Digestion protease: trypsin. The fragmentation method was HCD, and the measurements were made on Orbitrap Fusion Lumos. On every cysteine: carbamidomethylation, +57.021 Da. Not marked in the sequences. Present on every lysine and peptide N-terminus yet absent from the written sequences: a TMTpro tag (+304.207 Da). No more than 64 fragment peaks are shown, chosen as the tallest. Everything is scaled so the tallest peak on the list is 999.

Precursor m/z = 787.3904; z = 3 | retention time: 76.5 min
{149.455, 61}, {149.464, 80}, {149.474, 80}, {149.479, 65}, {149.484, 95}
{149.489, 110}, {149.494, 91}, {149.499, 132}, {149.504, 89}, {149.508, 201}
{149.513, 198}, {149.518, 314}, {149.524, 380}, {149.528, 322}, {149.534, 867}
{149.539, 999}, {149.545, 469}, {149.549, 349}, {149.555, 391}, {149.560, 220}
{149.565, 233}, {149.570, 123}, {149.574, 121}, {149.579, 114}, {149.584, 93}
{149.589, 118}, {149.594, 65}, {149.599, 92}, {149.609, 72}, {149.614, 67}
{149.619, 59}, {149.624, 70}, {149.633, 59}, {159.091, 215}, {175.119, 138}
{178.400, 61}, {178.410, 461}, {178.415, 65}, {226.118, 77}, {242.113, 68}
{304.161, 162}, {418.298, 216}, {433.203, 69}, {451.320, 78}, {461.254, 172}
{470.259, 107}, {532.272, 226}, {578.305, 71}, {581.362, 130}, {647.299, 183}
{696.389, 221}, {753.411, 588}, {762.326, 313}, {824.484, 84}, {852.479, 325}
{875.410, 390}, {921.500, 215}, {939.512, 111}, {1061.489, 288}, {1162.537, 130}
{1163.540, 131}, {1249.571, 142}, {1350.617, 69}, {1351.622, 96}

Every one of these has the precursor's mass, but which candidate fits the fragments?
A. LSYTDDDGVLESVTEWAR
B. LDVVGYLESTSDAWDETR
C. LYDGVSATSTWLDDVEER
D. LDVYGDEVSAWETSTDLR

C (LYDGVSATSTWLDDVEER).

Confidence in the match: confident
Peak annotations: 159.091 [imm W], 175.119 [y1+], 304.161 [y2+], 418.298 [b1+], 433.203 [y3+], 532.272 [y4+], 581.362 [b2+], 647.299 [y5+], 696.389 [b3+], 753.411 [b4+], 762.326 [y6+], 824.484 [a5+], 852.479 [b5+], 875.410 [y7+], 921.500 [b6-H2O+], 939.512 [b6+], 1061.489 [y8+], 1162.537 [y9+], 1163.540 [y9+ 13C], 1249.571 [y10+], 1350.617 [y11+], 1351.622 [y11+ 13C]